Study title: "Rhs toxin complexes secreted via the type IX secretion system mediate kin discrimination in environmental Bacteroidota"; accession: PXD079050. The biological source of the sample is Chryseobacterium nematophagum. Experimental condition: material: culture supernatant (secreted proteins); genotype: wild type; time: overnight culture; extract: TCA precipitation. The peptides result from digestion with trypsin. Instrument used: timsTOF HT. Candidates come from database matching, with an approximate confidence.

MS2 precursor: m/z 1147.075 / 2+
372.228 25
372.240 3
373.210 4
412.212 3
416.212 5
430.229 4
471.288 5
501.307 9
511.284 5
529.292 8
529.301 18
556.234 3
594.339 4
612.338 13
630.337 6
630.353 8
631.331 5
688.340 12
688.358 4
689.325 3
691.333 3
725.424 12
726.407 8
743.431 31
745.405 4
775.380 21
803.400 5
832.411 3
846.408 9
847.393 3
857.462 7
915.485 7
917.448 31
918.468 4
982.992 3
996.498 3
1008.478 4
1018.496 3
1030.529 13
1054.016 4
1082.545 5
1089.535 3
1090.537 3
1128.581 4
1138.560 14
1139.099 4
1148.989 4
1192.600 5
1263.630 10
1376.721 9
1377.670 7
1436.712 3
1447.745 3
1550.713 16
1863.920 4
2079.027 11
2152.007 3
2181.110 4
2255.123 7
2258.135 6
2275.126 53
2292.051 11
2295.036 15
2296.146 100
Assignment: ITSQVTLN[Deamidated]GNAYIAASGC[Carbamidomethyl]VPQK [likely] / ITSQVTLNGN[Deamidated]AYIAASGC[Carbamidomethyl]VPQK [long shot]
Precursor neutral mass: 2292.135 Da
Annotation (first sequence): 372.228 = y3+ | 412.212 = b4-H2O+ | 416.212 = int. TSQV | 430.229 = b4+ | 471.288 = y4+ | 501.307 = a5+ | 511.284 = b5-H2O+ | 529.301 = b5+ | 612.338 = b6-H2O+ | 630.353 = b6+ | 631.331 = y5+ | 688.340 = y6+ | 725.424 = b7-H2O+ | 726.407 = b7-NH3+ | 743.431 = b7+ | 775.380 = y7+ | 832.411 = y16++ | 846.408 = y8+ | 915.485 = b9+ | 917.448 = y9+ | 996.498 = y19++ | 1030.529 = y10+ | 1082.545 = b11-H2O+ | 1090.537 = y21++ | 1138.560 = prec-NH3++ | 1263.630 = b12+ | 1376.721 = b13+ | 1447.745 = b14+ | 1550.713 = y15+ | 1863.920 = y18+ | 2079.027 = y20+